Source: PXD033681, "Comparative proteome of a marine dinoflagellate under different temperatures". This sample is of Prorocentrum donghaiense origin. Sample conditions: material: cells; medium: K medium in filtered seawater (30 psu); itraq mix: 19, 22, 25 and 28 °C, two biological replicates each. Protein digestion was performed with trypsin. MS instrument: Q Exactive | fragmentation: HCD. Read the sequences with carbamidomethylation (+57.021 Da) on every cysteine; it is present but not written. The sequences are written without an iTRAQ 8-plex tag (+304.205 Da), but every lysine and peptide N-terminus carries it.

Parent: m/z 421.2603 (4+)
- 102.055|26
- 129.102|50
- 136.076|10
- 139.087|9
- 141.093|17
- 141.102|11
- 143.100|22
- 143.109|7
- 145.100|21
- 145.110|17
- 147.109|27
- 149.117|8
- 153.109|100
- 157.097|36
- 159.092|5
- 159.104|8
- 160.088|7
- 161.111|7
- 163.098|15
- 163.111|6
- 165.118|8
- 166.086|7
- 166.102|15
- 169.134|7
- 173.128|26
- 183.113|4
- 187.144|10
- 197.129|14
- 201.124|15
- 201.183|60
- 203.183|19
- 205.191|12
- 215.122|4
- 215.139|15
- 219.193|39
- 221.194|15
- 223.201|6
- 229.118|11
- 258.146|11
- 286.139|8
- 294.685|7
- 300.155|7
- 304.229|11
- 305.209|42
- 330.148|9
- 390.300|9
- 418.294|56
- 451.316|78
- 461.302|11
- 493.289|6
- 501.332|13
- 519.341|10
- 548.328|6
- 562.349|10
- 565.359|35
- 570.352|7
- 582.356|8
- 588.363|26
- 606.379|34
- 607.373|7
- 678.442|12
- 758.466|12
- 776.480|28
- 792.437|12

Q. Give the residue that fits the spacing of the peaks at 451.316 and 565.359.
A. Spacing 114.043 -> asparagine (N), residue mass 114.043.

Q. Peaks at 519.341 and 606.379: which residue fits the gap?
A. The separation is 87.038, consistent with serine (S) at residue mass 87.032.

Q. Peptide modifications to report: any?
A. No modification to report.

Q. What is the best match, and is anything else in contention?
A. LTSIGVELNK [99%]

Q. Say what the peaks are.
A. 102.055 is imm. E, 258.146 is internal SIG, 286.139 is internal GVE, 305.209 is intact tag, 390.300 is a1, 418.294 is b1, 451.316 is y1, 501.332 is b2-18, 519.341 is b2, 548.328 is y2-17, 565.359 is y2, 588.363 is b3-18, 606.379 is b3, 678.442 is y3, 758.466 is b5-18, 776.480 is b5